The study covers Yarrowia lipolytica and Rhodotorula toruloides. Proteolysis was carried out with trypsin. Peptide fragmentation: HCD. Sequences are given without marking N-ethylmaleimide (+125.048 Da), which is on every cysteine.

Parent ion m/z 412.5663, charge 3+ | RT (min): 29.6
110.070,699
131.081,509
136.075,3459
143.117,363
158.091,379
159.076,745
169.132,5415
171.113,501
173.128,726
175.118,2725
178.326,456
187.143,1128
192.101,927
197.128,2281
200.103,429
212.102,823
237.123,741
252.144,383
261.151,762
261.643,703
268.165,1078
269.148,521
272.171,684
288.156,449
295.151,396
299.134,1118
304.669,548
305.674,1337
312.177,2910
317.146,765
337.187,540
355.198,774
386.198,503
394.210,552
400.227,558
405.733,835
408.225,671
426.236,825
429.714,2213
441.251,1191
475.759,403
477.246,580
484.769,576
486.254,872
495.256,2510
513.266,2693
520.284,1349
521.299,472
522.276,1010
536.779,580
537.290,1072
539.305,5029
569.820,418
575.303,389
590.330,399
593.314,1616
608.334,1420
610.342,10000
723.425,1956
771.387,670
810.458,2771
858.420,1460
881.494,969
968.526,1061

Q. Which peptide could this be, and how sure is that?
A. PVASASIAQVHR
Estimated confidence: 0.99

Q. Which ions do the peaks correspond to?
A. 175.118 [y1 +R], 312.177 [y2 +H], 539.305 [y4 +QV], 610.342 [y5 +A], 305.674 [y5^2+], 723.425 [y6 +I], 810.458 [y7 +S], 405.733 [y7^2+], 881.494 [y8 +A], 441.251 [y8^2+], 968.526 [y9 +S], 484.769 [y9^2+], 520.284 [y10^2+ +A], 569.820 [y11^2+ +V], 197.128 [b2 +PV], 268.165 [b3 +A], 355.198 [b4 +S], 426.236 [b5 +A], 513.266 [b6 +S], 158.091 [y1-NH3], 295.151 [y2-NH3], 522.276 [y4-NH3], 261.643 [y4-NH3^2+], 593.314 [y5-NH3], 475.759 [y9-H2O^2+], 337.187 [b4-H2O], 408.225 [b5-H2O], 495.256 [b6-H2O], 608.334 [b7-H2O], 169.132 [a2], 131.081 [internal AS-CO], 143.117 [internal VA-CO], 159.076 [internal AS], 171.113 [internal VA], 200.103 [internal AQ], 317.146 [internal ASAS], 110.070 [H immonium]

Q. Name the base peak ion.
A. Ion: y5. m/z: 610.342. Corresponds to the last 5 residues (AQVHR), charge 1+.